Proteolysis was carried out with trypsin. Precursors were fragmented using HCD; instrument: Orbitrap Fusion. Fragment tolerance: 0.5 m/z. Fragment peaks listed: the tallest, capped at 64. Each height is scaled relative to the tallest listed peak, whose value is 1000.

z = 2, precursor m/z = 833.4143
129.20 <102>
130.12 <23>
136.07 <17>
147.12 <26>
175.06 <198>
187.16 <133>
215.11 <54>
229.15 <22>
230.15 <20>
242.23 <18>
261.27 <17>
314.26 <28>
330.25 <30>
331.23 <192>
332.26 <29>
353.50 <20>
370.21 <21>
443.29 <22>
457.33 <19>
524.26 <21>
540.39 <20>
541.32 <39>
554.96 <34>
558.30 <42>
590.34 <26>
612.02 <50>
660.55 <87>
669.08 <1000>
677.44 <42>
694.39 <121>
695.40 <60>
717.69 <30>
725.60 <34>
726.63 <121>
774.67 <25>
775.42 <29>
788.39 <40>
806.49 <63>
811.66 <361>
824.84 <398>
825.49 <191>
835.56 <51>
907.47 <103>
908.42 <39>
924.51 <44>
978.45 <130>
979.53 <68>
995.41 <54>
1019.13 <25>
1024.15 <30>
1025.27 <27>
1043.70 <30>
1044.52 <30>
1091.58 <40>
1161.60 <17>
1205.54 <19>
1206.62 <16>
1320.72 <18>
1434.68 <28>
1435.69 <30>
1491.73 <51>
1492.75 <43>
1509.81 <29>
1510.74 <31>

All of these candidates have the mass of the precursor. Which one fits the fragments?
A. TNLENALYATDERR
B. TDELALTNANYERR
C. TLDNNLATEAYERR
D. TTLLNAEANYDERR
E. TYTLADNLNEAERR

Answer: C
Matched b and y fragment ions: 7 for A, 8 for B, 15 for C, 5 for D and 7 for E.

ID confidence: very high
Matched peaks:
175.06: y1
331.23: y2
694.39: y5
924.51: y7
995.41: y8
554.96: y9++
612.02: y10++
669.08: y11++
726.63: y12++
215.11: b2
330.25: b3
558.30: b5
1206.62: b11
1491.73: b13
314.26: y2-NH3
443.29: y3-NH3
677.44: y5-NH3
806.49: y6-NH3
907.47: y7-NH3
978.45: y8-NH3
1091.58: y9-NH3
1434.68: y12-NH3
541.32: b5-NH3
187.16: a2
824.84: p-H2O++
136.07: imm Y
695.40: y5 iso1
908.42: y7-NH3 iso1
979.53: y8-NH3 iso1
1435.69: y12-NH3 iso1
1492.75: b13 iso1